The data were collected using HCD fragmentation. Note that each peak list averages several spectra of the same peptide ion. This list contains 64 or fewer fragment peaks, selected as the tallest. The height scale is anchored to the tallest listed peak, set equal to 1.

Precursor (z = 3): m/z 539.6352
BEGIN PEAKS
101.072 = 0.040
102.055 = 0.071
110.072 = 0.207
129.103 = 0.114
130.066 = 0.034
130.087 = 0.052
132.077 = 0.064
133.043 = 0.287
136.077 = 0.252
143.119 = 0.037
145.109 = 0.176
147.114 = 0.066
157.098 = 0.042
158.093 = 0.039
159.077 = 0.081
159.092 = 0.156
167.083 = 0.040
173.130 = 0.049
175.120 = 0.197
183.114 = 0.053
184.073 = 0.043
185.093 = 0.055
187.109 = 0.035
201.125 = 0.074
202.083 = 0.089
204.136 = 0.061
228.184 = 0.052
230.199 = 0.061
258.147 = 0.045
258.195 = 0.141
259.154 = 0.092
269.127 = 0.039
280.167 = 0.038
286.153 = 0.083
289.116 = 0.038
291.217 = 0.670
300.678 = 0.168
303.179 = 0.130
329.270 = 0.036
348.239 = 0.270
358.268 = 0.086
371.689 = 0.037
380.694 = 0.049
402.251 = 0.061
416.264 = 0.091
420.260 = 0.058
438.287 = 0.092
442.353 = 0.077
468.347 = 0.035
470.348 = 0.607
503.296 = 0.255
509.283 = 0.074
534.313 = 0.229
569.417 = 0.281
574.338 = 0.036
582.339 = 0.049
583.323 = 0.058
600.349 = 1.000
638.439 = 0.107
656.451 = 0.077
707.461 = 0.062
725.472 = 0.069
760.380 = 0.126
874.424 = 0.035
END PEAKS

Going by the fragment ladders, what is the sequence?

Neutral precursor mass: 1615.884 Da, from m/z 539.6352 at charge 3+.

Reading the y ions from the C-terminus, with water plus a proton (19.018) as the start:
y1 175.120: +156.102 = R
y2 303.179: +128.059 = Q
y3 416.264: +113.085 = L/I
y4 503.296: +87.032 = S
y5 600.349: +97.053 = P
y? 760.380: +160.031 = perhaps C + G (order unknown)
y? 874.424: +114.044 = N
Difference between MH+ and the last y ion: 742.47 = an unresolved gap

b ladder as read from the N-terminus, with a proton (1.007) as the base:
b1 258.195: +257.188 = L/I with the terminal +144.10
b3 470.348: +212.153 = perhaps L/I + V (order unknown)
b4 569.417: +99.069 = V
b5 656.451: +87.034 = S

The complement of y 874.424 lies 87.02 from b 656.451: S

These steps get as far as [+144.1021]-L<gap 212.153>VSSN<gap 160.031>PSLQR, leaving the gaps open. I and L are not distinguished.

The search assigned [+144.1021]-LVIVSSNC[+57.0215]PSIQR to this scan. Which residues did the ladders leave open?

212.153: VI, 212.152 by calculation
160.031: C[+57.0215], 160.031 by calculation
Total: 1615.884 Da calculated, 1615.884 Da from the precursor.

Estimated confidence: 99%
Fragment matches:
m/z 101.072: Imm-Q
m/z 133.043: Imm-C(cam)
m/z 145.109: cleaved tag
m/z 157.098: internal PS-CO
m/z 158.093: y1-NH3
m/z 167.083: internal PS-H2O
m/z 173.130: internal SI-CO
m/z 175.120: y1
m/z 183.114: internal SI-H2O
m/z 184.073: internal SN-H2O
m/z 185.093: internal PS
m/z 187.109: internal VS
m/z 201.125: internal SI
m/z 202.083: internal SN
m/z 230.199: a1
m/z 258.195: b1
m/z 286.153: y2-NH3
m/z 289.116: internal SSN
m/z 300.678: y5++
m/z 303.179: y2
m/z 329.270: a2
m/z 371.689: y6-H2O++
m/z 380.694: y6++
m/z 416.264: y3
m/z 442.353: a3
m/z 470.348: b3
m/z 503.296: y4
m/z 569.417: b4
m/z 582.339: y5-H2O
m/z 583.323: y5-NH3
m/z 600.349: y5
m/z 638.439: b5-H2O
m/z 656.451: b5
m/z 725.472: b6-H2O
m/z 760.380: y6
m/z 874.424: y7